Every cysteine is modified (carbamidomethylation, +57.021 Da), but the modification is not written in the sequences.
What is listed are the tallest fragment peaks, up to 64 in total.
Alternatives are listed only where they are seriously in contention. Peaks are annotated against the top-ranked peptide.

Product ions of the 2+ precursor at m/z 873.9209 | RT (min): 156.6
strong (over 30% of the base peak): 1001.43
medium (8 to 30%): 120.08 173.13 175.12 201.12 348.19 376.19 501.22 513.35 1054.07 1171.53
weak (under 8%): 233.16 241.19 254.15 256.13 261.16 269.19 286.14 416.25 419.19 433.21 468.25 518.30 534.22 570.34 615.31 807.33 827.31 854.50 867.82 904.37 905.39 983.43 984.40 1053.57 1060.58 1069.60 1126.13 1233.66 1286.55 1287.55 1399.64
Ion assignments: 175.12 -> y1 | 419.19 -> y3 | 534.22 -> y4 | 807.33 -> y6 | 904.37 -> y7 | 1001.43 -> y8 | 501.22 -> y8²⁺ | 1171.53 -> y10 | 1286.55 -> y11 | 1399.64 -> y12 | 201.12 -> b2 | 348.19 -> b3 | 983.43 -> y8-H2O | 984.40 -> y8-NH3 | 615.31 -> b6-H2O | 173.13 -> a2 | 233.16 -> int(FI-CO) | 261.16 -> int(FI) | 286.14 -> int(IDG) | 376.19 -> int(FID) | 120.08 -> F immonium | 1287.55 -> y11 isotope
Proposed sequence: TVFIDGLPPSWDEDR
How sure: very high, 99%
Modified residues: none | Molecular formula: C79H115N19O26 | Calculated mass: 1745.8261 Da | Precursor mass error: +0.7 ppm | Bond coverage: 10 of 14 | Measured neutral mass: 1745.827 Da

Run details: Proteins were proteolysed with trypsin. Data acquired on Q Exactive.